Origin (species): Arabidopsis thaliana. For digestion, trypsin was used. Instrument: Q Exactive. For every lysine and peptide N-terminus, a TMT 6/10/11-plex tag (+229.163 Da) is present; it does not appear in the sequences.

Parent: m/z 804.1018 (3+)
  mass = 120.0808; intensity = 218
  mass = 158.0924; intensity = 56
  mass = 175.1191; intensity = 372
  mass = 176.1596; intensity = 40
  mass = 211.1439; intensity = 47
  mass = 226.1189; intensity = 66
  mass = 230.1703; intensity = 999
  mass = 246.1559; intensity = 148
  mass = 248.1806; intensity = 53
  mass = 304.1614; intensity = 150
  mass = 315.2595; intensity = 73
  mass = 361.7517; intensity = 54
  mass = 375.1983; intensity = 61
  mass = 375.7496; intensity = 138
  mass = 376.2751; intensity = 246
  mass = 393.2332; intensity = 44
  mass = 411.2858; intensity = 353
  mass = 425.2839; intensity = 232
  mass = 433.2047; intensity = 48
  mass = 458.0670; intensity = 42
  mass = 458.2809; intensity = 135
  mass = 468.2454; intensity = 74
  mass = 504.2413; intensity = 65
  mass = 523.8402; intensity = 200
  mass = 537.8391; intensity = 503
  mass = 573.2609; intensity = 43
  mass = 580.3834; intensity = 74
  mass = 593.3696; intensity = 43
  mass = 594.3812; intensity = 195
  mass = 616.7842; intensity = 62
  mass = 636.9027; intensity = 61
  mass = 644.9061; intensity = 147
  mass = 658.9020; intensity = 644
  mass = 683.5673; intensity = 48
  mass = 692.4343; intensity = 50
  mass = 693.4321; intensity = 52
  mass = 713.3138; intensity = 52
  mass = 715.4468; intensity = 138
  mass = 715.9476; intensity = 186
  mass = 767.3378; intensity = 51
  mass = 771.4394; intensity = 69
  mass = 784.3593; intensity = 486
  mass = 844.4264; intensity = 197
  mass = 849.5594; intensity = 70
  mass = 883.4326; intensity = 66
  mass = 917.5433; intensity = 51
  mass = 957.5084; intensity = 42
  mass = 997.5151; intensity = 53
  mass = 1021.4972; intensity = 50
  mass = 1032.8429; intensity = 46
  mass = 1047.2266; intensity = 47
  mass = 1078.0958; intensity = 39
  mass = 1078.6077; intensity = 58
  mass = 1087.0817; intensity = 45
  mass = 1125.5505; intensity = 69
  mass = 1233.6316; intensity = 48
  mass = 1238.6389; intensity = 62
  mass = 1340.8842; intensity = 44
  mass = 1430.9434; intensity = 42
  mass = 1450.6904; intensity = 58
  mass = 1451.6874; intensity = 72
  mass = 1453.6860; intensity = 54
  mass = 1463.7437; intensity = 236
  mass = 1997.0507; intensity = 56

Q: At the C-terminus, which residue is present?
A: It is arginine (R).

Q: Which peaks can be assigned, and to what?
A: tag ion at 230.1703, b7 2+ at 658.9020, b5 2+ at 537.8391, y7-H3PO4 at 784.3593, y1 at 175.1191, y13-H3PO4 at 1463.7437, b3 2+ at 425.2839, b6 2+ at 594.3812, b8 2+ isotope at 715.9476, y2 at 304.1614, b8 2+ at 715.4468, b2 2+ at 375.7496, int PQLE at 468.2454, b3 at 849.5594, precursor-H3PO4 3+ at 771.4394, y10-H3PO4 at 1125.5505, y8-H3PO4 at 883.4326, int PQ at 226.1189, y4 at 504.2413, y11-H3PO4 at 1238.6389, y1-NH3 at 158.0924, y3 at 433.2047, b1 at 393.2332, y5-H3PO4 at 573.2609

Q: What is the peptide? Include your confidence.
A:
1. YKVPQLEIVPNS[Phospho]AEER: confident, 99%
Likely co-fragmented peptide: IDEAGELFEEAR, charge 2, m/z 804.41; its peaks: y2 at 246.1559, y3 at 375.1983, b2 at 458.2809, b6 at 844.4264, b7 at 957.5084, y9 at 1021.4972